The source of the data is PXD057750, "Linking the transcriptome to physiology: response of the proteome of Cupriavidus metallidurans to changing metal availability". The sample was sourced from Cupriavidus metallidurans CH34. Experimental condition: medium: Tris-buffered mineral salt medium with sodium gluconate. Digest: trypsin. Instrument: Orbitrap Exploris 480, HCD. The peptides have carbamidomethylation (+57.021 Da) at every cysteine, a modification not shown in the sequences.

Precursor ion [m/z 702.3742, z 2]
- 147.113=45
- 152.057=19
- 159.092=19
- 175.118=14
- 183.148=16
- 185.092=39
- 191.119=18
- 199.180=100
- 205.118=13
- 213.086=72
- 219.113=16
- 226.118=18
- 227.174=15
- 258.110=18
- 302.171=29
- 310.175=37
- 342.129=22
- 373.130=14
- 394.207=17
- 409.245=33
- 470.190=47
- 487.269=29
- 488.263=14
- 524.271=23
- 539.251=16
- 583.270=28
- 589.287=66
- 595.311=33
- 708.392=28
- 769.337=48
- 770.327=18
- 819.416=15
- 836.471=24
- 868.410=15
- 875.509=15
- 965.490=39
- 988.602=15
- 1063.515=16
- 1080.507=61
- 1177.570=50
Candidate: LLPDEQIADVYK
Certainty: 0.99
PTMs: none; Formula: C64H102N14O21; Precursor error: -0.4 ppm; Matched intensity: 66%; Bonds covered: 9 of 11; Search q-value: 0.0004; Protein's organism: Cupriavidus metallidurans; Stretches of unproven order: E5-Q6
Annotation:
mz,ion
147.113,y1+
310.175,y2+
409.245,y3+
524.271,y4+
595.311,y5+
708.392,y6+
965.490,y8+
1080.507,y9+
1177.570,y10+
589.287,y10++
227.174,b2+
819.416,y7-NH3+
199.180,a2+
185.092,int(PD-CO)
213.086,int(PD)
258.110,int(EQ)
342.129,int(PDE)
470.190,int(PDEQ)
583.270,int(PDEQI)